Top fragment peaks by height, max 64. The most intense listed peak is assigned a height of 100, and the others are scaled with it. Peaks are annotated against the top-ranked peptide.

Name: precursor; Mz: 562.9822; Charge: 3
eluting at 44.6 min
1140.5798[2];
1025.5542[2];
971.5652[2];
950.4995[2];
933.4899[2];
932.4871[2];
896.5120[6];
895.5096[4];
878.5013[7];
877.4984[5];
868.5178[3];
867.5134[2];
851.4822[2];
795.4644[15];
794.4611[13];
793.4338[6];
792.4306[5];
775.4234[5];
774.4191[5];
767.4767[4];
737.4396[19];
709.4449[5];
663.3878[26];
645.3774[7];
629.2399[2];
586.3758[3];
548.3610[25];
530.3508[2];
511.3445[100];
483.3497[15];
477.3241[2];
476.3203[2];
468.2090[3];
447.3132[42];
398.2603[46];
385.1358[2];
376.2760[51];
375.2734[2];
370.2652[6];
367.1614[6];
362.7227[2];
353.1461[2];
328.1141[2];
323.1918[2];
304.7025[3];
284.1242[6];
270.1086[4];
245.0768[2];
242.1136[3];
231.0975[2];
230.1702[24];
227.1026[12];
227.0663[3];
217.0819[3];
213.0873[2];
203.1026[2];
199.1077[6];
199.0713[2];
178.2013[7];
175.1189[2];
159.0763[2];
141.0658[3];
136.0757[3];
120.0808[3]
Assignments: b3 511.3445 | y1 376.2760 | b2 398.2603 | y2 447.3132 | y4 663.3878 | y3 548.3610 | intact tag 230.1702 | b5 737.4396 | a3 483.3497 | b6 794.4611 | internal PE 227.1026 | y4-H2O 645.3774 | internal PEG 284.1242 | internal PE-CO 199.1077 | a2 370.2652 | a5 709.4449 | y5 792.4306 | b7-H2O 877.4984 | y5-H2O 774.4191 | b7 895.5096 | internal ED-H2O 227.0663 | internal GT-H2O 141.0658 | internal DT 217.0819 | internal ED 245.0768 | a7 867.5134 | internal GT 159.0763 | y3-H2O 530.3508 | internal TE-CO 203.1026 | internal TE 231.0975 | internal DT-H2O 199.0713 | y7-H2O+i 933.4899 | y7-H2O 932.4871 | y7 950.4995 | internal PEGTED 629.2399 | internal TE-H2O 213.0873 | y4-H2O²⁺ 323.1918
First choice: (+229.16)-PALPEGTEDTAK(+229.16) (99%)
PTMs: a TMT 6/10/11-plex tag on the N-terminus and a TMT 6/10/11-plex tag on K12 | Chemical formula: C68[13C]8H125N15[15N]2O25 | Calculated monoisotopic mass: 1685.9242 Da | Bonds covered: 9 of 11 | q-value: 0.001 | Protein match: Gelsolin (Gsn, P13020) | Taxon: Mus musculus | Neutral mass: 1685.925 Da | Order not fixed by the main ion series: P1-A2, P4-E5

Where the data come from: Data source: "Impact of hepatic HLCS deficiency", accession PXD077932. Sample from Mus musculus. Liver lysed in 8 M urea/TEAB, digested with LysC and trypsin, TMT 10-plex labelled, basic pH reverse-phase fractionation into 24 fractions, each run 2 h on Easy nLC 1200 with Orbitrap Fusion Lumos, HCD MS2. Sample details: run type: fraction series; material: liver; genotype: Hlcs floxed; time: 24 h fasted; tmt mix: eGFP-injected control and iCre-injected Hlcs liver knockout; fraction: 17. Protease used: trypsin. Fragmentation by HCD; spectra measured on Orbitrap Fusion Lumos.